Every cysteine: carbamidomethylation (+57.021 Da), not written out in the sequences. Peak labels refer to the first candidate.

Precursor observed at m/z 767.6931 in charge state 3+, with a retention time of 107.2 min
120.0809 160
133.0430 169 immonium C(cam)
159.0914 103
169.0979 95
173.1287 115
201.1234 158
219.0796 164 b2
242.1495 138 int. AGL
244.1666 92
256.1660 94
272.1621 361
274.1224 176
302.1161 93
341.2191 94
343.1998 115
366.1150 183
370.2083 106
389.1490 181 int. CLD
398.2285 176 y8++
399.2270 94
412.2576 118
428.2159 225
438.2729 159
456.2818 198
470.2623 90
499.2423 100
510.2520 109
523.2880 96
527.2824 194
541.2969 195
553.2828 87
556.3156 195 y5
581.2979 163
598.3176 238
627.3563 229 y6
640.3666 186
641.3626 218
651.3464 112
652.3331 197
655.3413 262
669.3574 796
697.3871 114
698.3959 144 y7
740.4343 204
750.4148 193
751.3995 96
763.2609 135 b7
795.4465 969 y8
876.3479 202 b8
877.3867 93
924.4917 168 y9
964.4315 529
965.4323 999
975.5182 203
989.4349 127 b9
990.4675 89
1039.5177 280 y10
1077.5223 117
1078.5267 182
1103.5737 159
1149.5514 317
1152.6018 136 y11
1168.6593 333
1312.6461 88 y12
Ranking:
* AM(+15.99)CTGPELLCLDEPAAGLNPR [99%]
PTMs: oxidation on M2
Molecular formula: C95H157N27O33S3
Calculated mass: 2300.0599 Da
Error: -1.1 ppm
Bond coverage: 11 of 20
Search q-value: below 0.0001
Neutral mass: 2300.057 Da

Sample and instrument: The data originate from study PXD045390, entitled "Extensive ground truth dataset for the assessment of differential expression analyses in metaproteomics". The peptides result from digestion with trypsin. Measured on Orbitrap Exploris 480 (HCD).